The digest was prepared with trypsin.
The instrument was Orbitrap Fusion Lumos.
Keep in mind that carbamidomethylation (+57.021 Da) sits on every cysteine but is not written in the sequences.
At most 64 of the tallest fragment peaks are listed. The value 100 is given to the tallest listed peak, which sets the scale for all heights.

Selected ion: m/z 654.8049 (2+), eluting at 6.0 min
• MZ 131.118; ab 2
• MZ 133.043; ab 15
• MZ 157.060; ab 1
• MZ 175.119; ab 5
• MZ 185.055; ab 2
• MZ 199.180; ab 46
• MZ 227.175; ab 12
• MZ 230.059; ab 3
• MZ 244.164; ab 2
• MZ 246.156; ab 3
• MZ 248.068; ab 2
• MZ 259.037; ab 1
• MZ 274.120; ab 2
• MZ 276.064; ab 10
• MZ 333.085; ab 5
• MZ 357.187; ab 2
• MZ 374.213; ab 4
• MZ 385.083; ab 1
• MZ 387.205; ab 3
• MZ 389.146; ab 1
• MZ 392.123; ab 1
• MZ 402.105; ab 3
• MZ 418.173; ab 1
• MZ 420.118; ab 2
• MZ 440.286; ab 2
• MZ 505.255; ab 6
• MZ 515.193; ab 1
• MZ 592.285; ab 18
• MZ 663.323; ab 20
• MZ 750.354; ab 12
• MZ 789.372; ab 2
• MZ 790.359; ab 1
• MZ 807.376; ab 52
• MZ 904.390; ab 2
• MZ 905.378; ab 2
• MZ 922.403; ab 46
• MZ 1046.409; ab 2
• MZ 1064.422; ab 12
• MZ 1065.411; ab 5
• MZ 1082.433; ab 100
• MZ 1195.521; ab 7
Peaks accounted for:
175.12,y1
246.16,y2
374.21,y3
505.26,y4
592.29,y5
663.32,y6
750.35,y7
807.38,y8
922.40,y9
1082.43,y10
1195.52,y11
227.18,b2
387.21,b3
357.19,y3-NH3
789.37,y8-H2O
904.39,y9-H2O
905.38,y9-NH3
1064.42,y10-H2O
1065.41,y10-NH3
199.18,a2
248.07,int CD-CO
274.12,int IC
276.06,int CD
333.09,int CDG
389.15,int ICD
418.17,int ASMQ
420.12,int CDGS
133.04,Imm-C(cam)
Proposed peptides:
- IICDGSASMQAR, 0.99
Mods: only the fixed ones | Elemental formula: C51H89N17O19S2 | Calculated mass: 1307.5962 Da | Precursor mass error: -0.7 ppm | Order not fixed by the main ion series: none